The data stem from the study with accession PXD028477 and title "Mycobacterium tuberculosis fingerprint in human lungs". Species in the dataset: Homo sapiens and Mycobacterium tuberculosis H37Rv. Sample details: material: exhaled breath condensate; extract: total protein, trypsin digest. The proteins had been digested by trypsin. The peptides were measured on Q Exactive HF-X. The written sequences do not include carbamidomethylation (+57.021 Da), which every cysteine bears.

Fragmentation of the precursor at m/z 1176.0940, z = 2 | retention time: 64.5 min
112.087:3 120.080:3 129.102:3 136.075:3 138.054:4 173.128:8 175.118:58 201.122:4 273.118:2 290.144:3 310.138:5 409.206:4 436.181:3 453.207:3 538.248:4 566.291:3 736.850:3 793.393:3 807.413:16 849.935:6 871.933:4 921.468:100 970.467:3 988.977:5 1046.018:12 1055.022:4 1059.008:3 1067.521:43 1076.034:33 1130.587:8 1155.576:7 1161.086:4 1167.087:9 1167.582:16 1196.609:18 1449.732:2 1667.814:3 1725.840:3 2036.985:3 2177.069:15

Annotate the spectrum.
imm(R-NH3): 112.087
imm(F): 120.080
imm(Y): 136.075
a2: 173.128
y1: 175.118
b2: 201.122
y2-NH3: 273.118
y2: 290.144
internal PPD: 310.138
internal PPDV: 409.206
y3-NH3: 436.181
y3: 453.207
internal PPDVE: 538.248
y4: 566.291
y12++: 807.413
y13++: 871.933
y14++: 921.468
y15-NH3++: 970.467
y17-NH3++: 1067.521
y17++: 1076.034
b10: 1155.576
parent-H2O++: 1167.087
parent-NH3++: 1167.582
y9: 1196.609
y11-NH3: 1449.732
y13-NH3: 1725.840
y16-NH3: 2036.985
b18: 2177.069

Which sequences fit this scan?
SLPPDVEFNRPFLCILYDR
Confidence: 99%

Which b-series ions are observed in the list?
b2, b10 and b18.